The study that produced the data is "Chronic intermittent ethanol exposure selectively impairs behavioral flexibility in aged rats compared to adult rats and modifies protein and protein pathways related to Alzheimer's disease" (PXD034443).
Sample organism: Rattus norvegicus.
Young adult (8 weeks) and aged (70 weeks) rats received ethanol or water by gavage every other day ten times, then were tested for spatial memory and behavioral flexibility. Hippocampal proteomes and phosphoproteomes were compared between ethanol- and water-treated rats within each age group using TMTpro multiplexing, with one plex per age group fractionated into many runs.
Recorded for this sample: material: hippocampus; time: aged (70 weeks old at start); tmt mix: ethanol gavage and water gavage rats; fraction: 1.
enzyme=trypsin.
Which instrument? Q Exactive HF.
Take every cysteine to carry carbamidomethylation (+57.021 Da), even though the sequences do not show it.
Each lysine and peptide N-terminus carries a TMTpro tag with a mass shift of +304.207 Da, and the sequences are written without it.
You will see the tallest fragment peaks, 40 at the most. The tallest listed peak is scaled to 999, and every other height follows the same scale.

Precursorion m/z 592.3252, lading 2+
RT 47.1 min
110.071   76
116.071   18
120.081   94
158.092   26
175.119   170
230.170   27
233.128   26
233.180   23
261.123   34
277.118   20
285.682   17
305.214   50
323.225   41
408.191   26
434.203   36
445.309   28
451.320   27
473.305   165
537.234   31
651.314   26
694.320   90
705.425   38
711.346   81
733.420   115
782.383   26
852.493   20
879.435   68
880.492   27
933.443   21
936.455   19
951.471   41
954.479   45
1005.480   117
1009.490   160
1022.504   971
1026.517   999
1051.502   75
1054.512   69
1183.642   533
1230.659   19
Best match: PAPYFER, probability 99%
PTMs: only the fixed ones
Elemental formula: C50[13C]7H83N11[15N]2O14
Intensity explained: 33%
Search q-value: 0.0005
Stretches of unproven order: P3-Y4
Ions assigned:
120.081 F immonium
158.092 y_1-NH3
175.119 y_1
305.214 intact tag
434.203 y_3-NH3
445.309 a_2
473.305 b_2
694.320 y_5-NH3
705.425 a_4
711.346 y_5
733.420 b_4
782.383 y_6
852.493 a_5
880.492 b_5
1183.642 precursor